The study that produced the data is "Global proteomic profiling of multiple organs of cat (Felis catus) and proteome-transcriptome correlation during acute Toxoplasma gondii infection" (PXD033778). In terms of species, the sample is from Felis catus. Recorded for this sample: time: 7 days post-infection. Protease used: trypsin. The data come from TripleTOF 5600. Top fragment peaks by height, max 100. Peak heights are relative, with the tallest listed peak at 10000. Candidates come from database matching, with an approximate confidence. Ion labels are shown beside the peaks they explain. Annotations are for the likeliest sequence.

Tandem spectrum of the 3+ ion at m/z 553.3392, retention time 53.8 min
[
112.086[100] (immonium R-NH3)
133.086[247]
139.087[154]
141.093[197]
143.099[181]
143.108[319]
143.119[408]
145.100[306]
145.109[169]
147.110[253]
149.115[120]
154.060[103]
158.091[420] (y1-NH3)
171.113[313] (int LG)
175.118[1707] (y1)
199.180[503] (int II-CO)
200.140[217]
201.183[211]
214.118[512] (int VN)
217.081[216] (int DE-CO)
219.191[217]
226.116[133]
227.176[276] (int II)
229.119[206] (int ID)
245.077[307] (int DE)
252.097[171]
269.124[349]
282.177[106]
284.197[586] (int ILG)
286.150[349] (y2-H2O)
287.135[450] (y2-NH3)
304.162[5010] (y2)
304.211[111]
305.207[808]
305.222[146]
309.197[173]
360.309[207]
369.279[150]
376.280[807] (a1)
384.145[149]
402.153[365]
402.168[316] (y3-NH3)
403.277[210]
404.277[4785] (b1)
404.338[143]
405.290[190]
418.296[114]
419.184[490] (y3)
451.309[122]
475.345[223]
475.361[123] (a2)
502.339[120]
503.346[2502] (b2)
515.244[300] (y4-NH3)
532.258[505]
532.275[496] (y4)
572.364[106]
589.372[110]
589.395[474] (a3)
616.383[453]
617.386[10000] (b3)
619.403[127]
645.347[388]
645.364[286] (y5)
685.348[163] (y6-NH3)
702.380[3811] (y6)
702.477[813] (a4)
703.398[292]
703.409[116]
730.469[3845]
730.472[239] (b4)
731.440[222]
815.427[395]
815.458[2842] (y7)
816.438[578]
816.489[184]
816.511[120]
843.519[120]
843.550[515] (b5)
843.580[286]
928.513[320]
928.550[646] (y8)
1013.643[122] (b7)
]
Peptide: (itraq8)-VVNIILGIIDER, secure
Share of listed intensity explained: 73% | Bonds covered: 11 of 11 | Protein's organism: Felis catus | Stretches of unproven order: none